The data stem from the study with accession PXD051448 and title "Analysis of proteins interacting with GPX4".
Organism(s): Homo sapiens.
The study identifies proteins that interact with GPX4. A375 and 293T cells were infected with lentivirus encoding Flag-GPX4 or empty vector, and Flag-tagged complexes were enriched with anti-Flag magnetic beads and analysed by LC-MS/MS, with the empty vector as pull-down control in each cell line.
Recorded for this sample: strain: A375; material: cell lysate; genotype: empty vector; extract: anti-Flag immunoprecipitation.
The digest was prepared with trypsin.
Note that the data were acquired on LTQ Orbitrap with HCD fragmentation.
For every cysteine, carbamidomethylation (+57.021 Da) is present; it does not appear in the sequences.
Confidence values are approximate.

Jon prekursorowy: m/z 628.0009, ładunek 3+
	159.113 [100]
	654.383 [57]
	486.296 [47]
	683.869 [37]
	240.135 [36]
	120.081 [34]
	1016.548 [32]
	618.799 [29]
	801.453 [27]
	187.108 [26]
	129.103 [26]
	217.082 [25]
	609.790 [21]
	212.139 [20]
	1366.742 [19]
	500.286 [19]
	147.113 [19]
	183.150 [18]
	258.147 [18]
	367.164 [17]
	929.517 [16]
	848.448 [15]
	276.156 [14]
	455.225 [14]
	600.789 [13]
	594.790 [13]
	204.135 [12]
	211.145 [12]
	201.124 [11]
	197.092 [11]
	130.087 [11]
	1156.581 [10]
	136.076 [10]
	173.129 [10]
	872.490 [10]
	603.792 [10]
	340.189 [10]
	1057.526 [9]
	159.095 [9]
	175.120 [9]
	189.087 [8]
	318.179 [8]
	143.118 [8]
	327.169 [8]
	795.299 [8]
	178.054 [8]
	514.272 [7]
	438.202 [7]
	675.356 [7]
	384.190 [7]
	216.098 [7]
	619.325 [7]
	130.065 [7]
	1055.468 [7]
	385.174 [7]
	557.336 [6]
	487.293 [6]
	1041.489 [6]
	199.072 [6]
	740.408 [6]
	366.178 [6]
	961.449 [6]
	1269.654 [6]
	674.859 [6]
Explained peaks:
147.113,y1
204.135,y2
318.179,y3
1057.526,y8
1156.581,y9
1269.654,y10
1366.742,y11
683.869,y11++
740.408,y12++
848.448,y14++
187.108,b2
129.103,y1-H2O
130.087,y1-NH3
674.859,y11-H2O++
675.356,y11-NH3++
385.174,b4-H2O
159.113,a2
340.189,internal ELP
159.095,Imm-W
ID: SVSELPIVHRDW(diox)LNGK
Assignment confidence: fairly confident, 85%
Molecular formula: C83H132N24O26; Error: +3.4 ppm; Bond coverage: 9 of 15; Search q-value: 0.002